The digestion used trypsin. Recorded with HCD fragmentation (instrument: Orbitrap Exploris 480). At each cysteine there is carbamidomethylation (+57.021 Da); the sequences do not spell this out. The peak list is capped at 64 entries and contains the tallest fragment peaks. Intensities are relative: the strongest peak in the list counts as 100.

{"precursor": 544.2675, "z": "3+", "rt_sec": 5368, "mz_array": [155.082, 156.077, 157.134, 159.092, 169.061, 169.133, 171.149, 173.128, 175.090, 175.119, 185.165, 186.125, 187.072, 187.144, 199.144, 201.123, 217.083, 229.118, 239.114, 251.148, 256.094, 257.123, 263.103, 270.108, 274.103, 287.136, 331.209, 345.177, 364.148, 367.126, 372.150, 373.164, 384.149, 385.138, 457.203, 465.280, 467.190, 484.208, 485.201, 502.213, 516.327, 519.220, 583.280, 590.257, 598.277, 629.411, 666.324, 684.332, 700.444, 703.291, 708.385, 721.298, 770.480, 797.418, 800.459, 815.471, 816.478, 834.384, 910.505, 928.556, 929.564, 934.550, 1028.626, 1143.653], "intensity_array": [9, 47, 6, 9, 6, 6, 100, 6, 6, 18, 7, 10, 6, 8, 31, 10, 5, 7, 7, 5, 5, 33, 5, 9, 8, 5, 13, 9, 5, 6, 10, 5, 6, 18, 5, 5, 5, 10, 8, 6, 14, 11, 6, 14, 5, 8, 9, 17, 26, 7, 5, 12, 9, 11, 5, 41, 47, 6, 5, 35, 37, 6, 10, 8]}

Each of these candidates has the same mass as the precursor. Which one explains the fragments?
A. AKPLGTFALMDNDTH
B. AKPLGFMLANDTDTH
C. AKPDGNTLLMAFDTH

C. Matched b and y ion counts: 3 for A, 3 for B and 11 for C.

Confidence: near certain
What each peak is:
m/z 156.077: y1
m/z 239.114: y2-H2O
m/z 257.123: y2
m/z 270.108: internal-PDG
m/z 364.148: internal-FDT
m/z 372.150: y3
m/z 384.149: internal-PDGN
m/z 485.201: internal-PDGNT
m/z 519.220: y4
m/z 583.280: b6
m/z 590.257: y5
m/z 666.324: b7-H2O
m/z 684.332: b7
m/z 703.291: y6-H2O
m/z 721.298: y6
m/z 797.418: b8
m/z 834.384: y7
m/z 910.505: b9